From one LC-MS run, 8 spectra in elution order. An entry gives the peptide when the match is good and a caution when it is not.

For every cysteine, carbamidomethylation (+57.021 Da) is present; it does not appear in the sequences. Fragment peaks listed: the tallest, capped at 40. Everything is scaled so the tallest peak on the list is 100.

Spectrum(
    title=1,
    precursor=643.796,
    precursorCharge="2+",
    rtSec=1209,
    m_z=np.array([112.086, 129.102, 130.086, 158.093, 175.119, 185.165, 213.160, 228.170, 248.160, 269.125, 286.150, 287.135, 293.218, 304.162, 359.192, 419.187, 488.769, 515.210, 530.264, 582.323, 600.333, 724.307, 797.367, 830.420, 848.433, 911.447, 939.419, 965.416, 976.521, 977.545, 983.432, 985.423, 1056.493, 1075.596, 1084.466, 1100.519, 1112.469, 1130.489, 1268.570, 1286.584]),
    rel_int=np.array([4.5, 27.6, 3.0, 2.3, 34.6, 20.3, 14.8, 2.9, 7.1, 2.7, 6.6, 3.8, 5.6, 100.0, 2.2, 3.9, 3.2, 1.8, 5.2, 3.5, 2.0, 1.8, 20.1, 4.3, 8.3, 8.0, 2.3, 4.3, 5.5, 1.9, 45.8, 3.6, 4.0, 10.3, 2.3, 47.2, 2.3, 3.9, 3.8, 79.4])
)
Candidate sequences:
1. ADTSKLTEDER with a sodium ion in place of a proton (+21.982 Da); the site is not settled: high, 90%
Matched peaks:
- imm(R-NH3), 112.09
- y1-NH3, 158.09
- y1, 175.12
- y2-H2O, 286.15
- y2-NH3, 287.14
- y2, 304.16
- b7++, 359.19
- y3, 419.19
- b9-H2O, 965.42
- b9, 983.43
- y9, 1100.52
- b10, 1112.47
- precursor, 1286.58

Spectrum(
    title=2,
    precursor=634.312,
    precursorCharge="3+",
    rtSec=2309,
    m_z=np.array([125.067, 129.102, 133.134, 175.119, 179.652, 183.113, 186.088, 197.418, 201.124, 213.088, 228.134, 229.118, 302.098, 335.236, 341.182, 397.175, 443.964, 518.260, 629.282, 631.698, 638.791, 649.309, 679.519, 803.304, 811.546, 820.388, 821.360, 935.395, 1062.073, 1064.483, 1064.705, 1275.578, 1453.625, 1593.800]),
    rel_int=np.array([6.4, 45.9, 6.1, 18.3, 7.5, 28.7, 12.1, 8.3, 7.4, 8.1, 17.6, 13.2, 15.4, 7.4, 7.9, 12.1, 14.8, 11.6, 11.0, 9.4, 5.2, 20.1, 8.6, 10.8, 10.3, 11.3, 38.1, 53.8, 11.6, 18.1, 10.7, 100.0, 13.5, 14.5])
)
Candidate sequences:
1. LNADIVPDKNGN(deam)MTQNR: high, 85%
Calculated monoisotopic mass: 1899.9109 Da | Residues whose order the peaks leave open: L1-N2, A3-V6, P7-K9, G11-N12, M13-N16
Matched peaks:
- y1, 175.12
- int. NA, 186.09
- int. DI-CO, 201.12
- int. PD, 213.09
- b2, 228.13
- int. DI, 229.12
- int. PDK, 341.18
- b4-NH3, 397.18
- y11-H2O++, 629.28
- y5, 649.31
- y7, 821.36
- y8, 935.40
- y11, 1275.58

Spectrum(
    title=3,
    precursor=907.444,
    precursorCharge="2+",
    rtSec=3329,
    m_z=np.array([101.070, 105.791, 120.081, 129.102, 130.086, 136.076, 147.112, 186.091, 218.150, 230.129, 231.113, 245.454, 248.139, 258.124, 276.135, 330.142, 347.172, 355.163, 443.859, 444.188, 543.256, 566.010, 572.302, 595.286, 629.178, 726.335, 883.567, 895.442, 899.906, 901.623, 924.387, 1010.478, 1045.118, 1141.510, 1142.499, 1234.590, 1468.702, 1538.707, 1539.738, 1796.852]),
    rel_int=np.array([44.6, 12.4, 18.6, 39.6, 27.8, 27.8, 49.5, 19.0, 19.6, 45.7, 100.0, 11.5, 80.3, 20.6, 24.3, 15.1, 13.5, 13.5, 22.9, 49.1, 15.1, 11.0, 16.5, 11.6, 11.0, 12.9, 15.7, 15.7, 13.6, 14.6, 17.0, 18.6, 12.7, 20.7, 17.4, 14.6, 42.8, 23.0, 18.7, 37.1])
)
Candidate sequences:
1. QFAGGVIMDVTTPEQAK with a sodium ion in place of a proton (+21.982 Da) (unlocalised): high, 90%
Matched peaks:
- a1, 101.07
- imm(F), 120.08
- y1-H2O, 129.10
- y1-NH3, 130.09
- y1, 147.11
- y2, 218.15
- a2, 248.14
- b2-H2O, 258.12
- b2, 276.14
- b3-NH3, 330.14
- b3, 347.17
- int. PEQ, 355.16
- b5-NH3, 444.19
- b6-NH3, 543.26
- y5, 572.30
- b9-NH3, 924.39
- y9, 1010.48

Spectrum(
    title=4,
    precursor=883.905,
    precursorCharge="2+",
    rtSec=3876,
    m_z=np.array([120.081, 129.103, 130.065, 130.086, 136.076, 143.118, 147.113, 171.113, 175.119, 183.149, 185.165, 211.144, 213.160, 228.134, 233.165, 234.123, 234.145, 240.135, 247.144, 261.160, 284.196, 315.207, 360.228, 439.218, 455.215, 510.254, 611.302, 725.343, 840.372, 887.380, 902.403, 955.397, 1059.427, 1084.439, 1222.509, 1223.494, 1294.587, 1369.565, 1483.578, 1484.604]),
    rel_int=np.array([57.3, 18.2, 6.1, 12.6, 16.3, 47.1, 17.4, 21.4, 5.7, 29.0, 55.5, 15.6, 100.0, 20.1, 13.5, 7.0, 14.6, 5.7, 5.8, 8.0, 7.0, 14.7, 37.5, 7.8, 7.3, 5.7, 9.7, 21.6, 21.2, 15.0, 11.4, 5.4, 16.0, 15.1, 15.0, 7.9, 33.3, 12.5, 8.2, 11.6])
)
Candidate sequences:
1. GILNFYGDTWENTSK and a sodium ion in place of a proton (+21.982 Da), position not fixed by the fragments: high, 90%
Matched peaks:
- imm(F), 120.08
- y1-H2O, 129.10
- y1-NH3, 130.09
- imm(Y), 136.08
- a2, 143.12
- y1, 147.11
- b2, 171.11
- y2, 234.15
- b3, 284.20
- y7, 887.38
- y9, 1059.43
- y11, 1369.57

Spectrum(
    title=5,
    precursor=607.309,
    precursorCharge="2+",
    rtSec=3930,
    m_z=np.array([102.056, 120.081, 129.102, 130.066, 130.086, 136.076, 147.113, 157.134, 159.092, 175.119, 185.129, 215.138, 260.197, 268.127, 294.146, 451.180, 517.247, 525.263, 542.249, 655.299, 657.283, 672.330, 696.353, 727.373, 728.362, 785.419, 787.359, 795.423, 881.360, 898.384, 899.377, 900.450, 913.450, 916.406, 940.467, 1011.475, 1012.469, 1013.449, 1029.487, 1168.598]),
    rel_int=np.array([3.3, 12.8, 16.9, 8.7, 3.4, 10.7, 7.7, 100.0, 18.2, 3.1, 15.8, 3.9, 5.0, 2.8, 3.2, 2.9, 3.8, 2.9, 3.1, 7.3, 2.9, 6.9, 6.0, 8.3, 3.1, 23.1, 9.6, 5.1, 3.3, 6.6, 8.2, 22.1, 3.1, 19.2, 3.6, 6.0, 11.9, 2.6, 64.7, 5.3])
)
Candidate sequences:
1. AIEDFLKENL + a sodium ion in place of a proton (+21.982 Da) (site open): low, 40%
Matched peaks:
- imm(E), 102.06
- imm(F), 120.08
- a2, 157.13
- b2, 185.13
- y4, 525.26
- y6, 785.42
- y7, 900.45
- y8-H2O, 1011.48
- y8-NH3, 1012.47
- y8, 1029.49

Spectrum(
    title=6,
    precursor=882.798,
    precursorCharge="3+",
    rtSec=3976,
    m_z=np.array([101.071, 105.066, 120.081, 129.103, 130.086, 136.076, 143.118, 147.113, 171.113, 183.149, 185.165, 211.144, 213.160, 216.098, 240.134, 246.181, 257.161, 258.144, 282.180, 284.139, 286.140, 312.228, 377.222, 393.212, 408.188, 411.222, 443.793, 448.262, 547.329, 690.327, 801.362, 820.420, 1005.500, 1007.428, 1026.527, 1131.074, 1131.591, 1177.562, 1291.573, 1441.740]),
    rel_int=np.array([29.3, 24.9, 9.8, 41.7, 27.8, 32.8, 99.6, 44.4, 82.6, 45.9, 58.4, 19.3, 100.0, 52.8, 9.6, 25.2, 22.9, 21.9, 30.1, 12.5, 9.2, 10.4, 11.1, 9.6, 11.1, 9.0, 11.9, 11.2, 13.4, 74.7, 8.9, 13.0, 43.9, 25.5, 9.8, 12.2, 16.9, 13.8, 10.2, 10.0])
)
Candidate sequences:
1. GLSQPIAEQPALLTTVGQSADVAMVK and a sodium ion in place of a proton (+21.982 Da), position not fixed by the fragments: low, 40%
Matched peaks:
- imm(Q), 101.07
- y1-H2O, 129.10
- y1-NH3, 130.09
- a2, 143.12
- y1, 147.11
- b2, 171.11
- b3-H2O, 240.13
- y2, 246.18
- b3, 258.14
- int. PIA, 282.18
- int. ADV, 286.14
- y3, 377.22
- y4, 448.26
- y5, 547.33
- b8-NH3, 801.36
- y8, 820.42
- y10, 1005.50

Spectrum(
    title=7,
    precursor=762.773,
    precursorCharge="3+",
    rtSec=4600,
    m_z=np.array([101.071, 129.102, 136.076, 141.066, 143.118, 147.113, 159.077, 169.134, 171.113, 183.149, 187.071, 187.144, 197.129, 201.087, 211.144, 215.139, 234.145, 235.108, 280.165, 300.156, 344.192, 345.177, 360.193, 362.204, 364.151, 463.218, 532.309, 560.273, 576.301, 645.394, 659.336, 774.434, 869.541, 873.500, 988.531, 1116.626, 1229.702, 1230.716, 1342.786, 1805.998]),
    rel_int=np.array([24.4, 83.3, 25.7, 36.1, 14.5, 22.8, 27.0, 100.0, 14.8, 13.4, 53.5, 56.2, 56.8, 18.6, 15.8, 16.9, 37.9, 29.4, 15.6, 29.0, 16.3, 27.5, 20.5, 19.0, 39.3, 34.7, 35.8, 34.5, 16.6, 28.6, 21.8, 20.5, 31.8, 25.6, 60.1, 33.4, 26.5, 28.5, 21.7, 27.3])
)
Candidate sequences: none found

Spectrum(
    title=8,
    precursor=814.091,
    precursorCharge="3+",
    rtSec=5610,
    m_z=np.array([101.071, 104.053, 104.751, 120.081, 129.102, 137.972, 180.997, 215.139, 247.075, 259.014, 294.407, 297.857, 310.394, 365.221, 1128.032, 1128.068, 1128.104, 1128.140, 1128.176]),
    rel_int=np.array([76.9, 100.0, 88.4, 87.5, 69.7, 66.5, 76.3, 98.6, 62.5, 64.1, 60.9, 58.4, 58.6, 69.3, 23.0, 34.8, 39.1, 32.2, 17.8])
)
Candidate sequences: no reliable match

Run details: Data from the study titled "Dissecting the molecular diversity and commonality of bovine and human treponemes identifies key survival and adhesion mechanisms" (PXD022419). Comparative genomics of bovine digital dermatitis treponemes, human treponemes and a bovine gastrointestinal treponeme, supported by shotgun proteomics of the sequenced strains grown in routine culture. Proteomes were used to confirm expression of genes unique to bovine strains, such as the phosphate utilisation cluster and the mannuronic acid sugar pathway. The sample: material: cell pellet. The digest was prepared with trypsin. MS instrument: Q Exactive.